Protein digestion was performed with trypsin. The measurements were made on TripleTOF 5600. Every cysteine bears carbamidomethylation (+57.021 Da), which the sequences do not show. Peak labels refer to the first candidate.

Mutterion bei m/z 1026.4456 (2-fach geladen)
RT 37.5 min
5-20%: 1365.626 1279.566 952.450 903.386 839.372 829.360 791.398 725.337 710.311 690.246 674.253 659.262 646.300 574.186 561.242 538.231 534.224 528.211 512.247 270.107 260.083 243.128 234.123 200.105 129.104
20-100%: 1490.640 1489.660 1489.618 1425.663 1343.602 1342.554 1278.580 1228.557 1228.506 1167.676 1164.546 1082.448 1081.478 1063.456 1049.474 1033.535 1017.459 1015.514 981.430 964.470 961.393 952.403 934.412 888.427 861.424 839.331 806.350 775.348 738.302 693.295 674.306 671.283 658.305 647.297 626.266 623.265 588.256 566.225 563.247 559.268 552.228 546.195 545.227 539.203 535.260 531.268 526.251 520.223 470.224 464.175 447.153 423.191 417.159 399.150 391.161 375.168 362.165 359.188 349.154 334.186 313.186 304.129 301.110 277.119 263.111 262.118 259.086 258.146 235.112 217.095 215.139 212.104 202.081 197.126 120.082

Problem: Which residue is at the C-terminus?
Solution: K (lysine).

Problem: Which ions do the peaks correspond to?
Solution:
- y3 +M[+15.9949]EK, 423.191
- y4 +E, 552.228
- y5 +A, 623.265
- y6 +D, 738.302
- y7 +T, 839.331
- y9 +EL, 1081.478
- y10 +F, 1228.557
- y12 +FN, 1489.660
- b2 +SN, 202.081
- b3 +F, 349.154
- b4 +D, 464.175
- b5 +V, 563.247
- b6 +F, 710.311
- y1-H2O, 129.104
- y2-H2O, 258.146
- y4-H2O, 534.224
- y5-CH4SO, 559.268
- y7-CH4SO, 775.348
- y8-CH4SO, 888.427
- y8-H2O, 934.412
- y9-H2O, 1063.456
- y10-CH4SO, 1164.546
- y11-CH4SO, 1278.580
- y12-CH4SO, 1425.663
- b4-NH3, 447.153
- b5-H2O, 545.227
- b6-NH3, 693.295
- b7-H2O, 806.350
- b9-H2O, 1082.448
- precursor-H2O++, 1017.459
- internal-NFE, 391.161
- internal-TDAE, 417.159
- internal-FNFE, 538.231
- immonium F, 120.082

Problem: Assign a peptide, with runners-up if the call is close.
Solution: SNFDVFNFELTDAEM[+15.9949]EK, probability 99%

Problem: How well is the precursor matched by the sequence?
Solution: Against the calculated m/z of 1026.4488, the error is -3.1 ppm.

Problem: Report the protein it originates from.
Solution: Aldo_ket_red domain-containing protein (TASK_LOCUS1166, A0A0R3VUY6, Taenia asiatica), residues 300 to 316.